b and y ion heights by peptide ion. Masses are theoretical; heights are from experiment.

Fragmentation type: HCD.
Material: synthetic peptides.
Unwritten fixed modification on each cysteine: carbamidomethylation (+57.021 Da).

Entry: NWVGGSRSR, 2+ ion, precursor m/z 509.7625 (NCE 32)
175.12 | 54 y1 / 301.13 | 100 b2 /
310.17 | 14 y6^2 / 359.70 | 36 y7^2 /
400.20 | 26 b3 / 452.74 | 29 y8^2 /
562.31 | 15 y5 / 619.33 | 84 y6 /
718.40 | 58 y7

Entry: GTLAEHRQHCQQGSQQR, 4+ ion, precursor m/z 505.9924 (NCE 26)
159.08 | 12 b2 / 175.12 | 2 y1 /
259.64 | 1 y4^2 / 272.16 | 2 b3 /
288.15 | 1 y5^2 / 303.18 | 4 y2 /
352.18 | 1 y6^2 / 431.24 | 10 y3 /
440.21 | 2 b11^3 / 482.89 | 4 b12^3 /
496.22 | 3 y8^2 / 501.90 | 6 b13^3 /
515.76 | 3 b9^2 / 517.24 | 10 y12^3 /
518.27 | 9 y4 / 530.91 | 3 b14^3 /
560.26 | 7 y13^3 / 573.60 | 1 b15^3 /
575.29 | 23 y5 / 583.94 | 62 y14^3 /
595.78 | 2 b10^2 / 616.28 | 23 b16^3 /
621.63 | 100 y15^3 / 655.31 | 1 y16^3 /
659.81 | 9 b11^2 / 703.35 | 6 y6 /
706.83 | 2 y11^2 / 723.84 | 3 b12^2 /
752.35 | 3 b13^2 / 775.36 | 2 y12^2 /
831.41 | 1 y7 / 839.88 | 1 y13^2

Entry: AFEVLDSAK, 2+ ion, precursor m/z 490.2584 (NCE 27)
147.11 | 2 y1 / 218.15 | 2 y2 /
219.11 | 41 b2 / 267.15 | 1 y5^2 /
305.18 | 7 y3 / 348.16 | 14 b3 /
381.21 | 1 y7^2 / 420.21 | 11 y4 /
447.22 | 3 b4 / 454.74 | 9 y8^2 /
533.29 | 28 y5 / 632.36 | 43 y6 /
761.40 | 100 y7 / 908.47 | 4 y8

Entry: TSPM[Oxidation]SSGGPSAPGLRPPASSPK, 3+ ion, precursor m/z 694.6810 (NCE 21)
189.09 | 23 b2 / 244.17 | 3 y2 /
433.18 | 18 b4 / 520.21 | 9 b5 /
553.82 | 21 y11^2 / 589.34 | 5 y12^2 /
607.24 | 17 b6 / 664.26 | 7 b7 /
681.38 | 42 y14^2 / 709.89 | 31 y15^2 /
721.28 | 4 b8 / 738.40 | 100 y16^2 /
781.92 | 52 y17^2 / 825.43 | 79 y18^2 /
898.95 | 15 y19^2 / 947.48 | 59 y20^2